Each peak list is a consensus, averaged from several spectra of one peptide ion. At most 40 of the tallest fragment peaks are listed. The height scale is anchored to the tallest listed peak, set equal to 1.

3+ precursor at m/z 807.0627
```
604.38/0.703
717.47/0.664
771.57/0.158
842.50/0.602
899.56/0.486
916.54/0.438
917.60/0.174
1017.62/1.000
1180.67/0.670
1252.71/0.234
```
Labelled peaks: 604.38 = y(5), 717.47 = y(6), 771.57 = y(7)-NH3, 842.50 = b(8), 899.56 = b(17)-H2O²⁺ or y(8)-NH3, 916.54 = y(8), 917.60 = y(8) iso1, 1017.62 = y(9), 1180.67 = y(10)
Putative peptide: IHTTSQSSPTQAYTQAINDLDK 0.90
Mods: none | Theoretical neutral mass: 2418.1663 Da | Share of listed intensity explained: 95%

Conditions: The sample originates from Zea mays. Tandem mass spectra were obtained by HCD. The fragment scans are low resolution (about ±0.5 m/z).